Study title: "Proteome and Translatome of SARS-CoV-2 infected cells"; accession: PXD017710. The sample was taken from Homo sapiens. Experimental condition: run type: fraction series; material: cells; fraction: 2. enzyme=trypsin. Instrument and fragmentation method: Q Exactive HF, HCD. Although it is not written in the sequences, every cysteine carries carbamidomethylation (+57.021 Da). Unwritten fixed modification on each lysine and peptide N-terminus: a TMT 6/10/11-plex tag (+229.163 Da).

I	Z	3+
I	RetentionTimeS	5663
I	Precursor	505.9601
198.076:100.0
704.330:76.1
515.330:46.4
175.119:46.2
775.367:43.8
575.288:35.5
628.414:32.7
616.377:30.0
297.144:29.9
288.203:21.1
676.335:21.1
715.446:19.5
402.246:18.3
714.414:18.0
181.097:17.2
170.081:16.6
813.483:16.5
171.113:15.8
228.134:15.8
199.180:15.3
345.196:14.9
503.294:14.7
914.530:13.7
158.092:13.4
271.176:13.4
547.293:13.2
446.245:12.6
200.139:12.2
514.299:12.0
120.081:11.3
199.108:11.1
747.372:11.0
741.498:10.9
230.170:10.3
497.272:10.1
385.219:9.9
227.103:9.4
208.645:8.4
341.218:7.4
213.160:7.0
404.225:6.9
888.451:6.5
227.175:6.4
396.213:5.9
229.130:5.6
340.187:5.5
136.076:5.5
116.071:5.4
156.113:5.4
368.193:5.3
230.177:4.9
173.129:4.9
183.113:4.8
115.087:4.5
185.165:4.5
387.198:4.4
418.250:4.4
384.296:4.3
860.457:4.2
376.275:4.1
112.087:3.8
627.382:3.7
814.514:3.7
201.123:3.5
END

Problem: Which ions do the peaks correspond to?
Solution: 112.09 imm R-NH3, 158.09 y(1)-NH3, 175.12 y(1), 199.18 LL-CO internal, 200.14 IN-CO internal, 227.18 LL internal, 228.13 IN internal, 230.17 tag ion, 271.18 y(2)-NH3, 288.20 y(2), 341.22 LIN internal, 345.20 b(1), 385.22 y(3)-NH3, 402.25 y(3), 418.25 a(2), 446.25 b(2), 515.33 y(4), 547.29 a(3), 575.29 b(3), 628.41 y(5), 676.34 a(4), 704.33 b(4), 741.50 y(6), 747.37 a(5), 775.37 b(5), 860.46 a(6), 888.45 b(6)

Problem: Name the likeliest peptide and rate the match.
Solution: DTEEALLINLR (very high)